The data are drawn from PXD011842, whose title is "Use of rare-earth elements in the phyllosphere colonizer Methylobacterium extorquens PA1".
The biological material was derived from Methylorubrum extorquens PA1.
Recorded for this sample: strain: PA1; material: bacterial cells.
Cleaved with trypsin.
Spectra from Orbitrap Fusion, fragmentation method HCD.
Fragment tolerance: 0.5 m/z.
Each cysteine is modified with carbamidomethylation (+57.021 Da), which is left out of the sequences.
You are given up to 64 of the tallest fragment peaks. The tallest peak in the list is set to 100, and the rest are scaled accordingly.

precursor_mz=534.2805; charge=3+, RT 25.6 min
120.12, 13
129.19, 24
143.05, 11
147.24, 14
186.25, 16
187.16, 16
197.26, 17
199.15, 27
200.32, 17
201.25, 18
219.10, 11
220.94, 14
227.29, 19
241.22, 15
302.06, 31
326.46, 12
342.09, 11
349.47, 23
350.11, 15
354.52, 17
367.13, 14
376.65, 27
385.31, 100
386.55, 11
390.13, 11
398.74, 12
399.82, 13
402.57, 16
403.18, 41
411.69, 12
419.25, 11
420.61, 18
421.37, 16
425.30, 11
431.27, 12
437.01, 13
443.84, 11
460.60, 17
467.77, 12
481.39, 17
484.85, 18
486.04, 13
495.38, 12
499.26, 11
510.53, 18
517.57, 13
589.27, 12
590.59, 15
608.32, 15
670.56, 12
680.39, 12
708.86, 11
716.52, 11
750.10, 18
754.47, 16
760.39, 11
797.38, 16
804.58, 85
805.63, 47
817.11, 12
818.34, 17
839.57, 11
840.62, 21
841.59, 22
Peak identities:
* 147.24 = y1
* 608.32 = y5
* 804.58 = y7
* 403.18 = y7²⁺
* 241.22 = b5²⁺
* 797.38 = b8
* 120.12 = imm. F
* 805.63 = y7 13C
Top candidate: GGKTHCGVPVFNTVK
Match confidence: 90%
Error: +0.3 ppm | Intensity explained: 21% | Bond coverage: 4 of 14 | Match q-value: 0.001 | From protein: Succinate--CoA ligase [ADP-forming] subunit alpha (mtkB, A0A1S1P988) | Taxon: Methylorubrum extorquens | Measured neutral mass: 1599.820 Da